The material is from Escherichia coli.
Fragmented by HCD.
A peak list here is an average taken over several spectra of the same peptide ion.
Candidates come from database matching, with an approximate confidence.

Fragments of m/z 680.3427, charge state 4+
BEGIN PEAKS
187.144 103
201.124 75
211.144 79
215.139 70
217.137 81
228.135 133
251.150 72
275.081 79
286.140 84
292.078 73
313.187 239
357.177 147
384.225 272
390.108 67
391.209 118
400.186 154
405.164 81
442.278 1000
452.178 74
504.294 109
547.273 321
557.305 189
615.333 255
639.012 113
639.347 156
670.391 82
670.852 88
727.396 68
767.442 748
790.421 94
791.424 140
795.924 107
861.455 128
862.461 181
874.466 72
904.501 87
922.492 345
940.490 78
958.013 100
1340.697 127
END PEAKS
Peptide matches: {"IGDNC[Carbamidomethyl]MLAPGVHIYTATHPIDPVAR": "very high, 99%"}
Elemental formula: C119H188N34O35S2; Monoisotopic mass: 2717.3418 Da; Explained intensity: 71%; Bond coverage: 12 of 24; Protein: Maltose O-acetyltransferase (maa, P77791); Protein positions: 96-120; Organism: Escherichia coli; Residues the ladder does not order: I1-D3, C5-L7, P9-V11, Y14-T17, P22-R25
Peak assignments:
y_4+	442.278
y_7+	767.442
y_17++	922.492
y_7++	384.225
y_17+++	615.333
y_5+	557.305
y_18+++ isotope	639.347
b_4+	400.186
y_12+	1340.697
internal PGVH	391.209
y_18+++	639.012
internal PGVHI	504.294
y_14++	795.924
y_18++	958.013
y_12++	670.852
y_8+	904.501
b_3+	286.140
y_6+	670.391
internal C[Carbamidomethyl]ML	405.164
internal NC[Carbamidomethyl]	275.081
internal PI	211.144
internal C[Carbamidomethyl]M	292.078
internal HI	251.150
y_13++	727.396
internal DNC[Carbamidomethyl]	390.108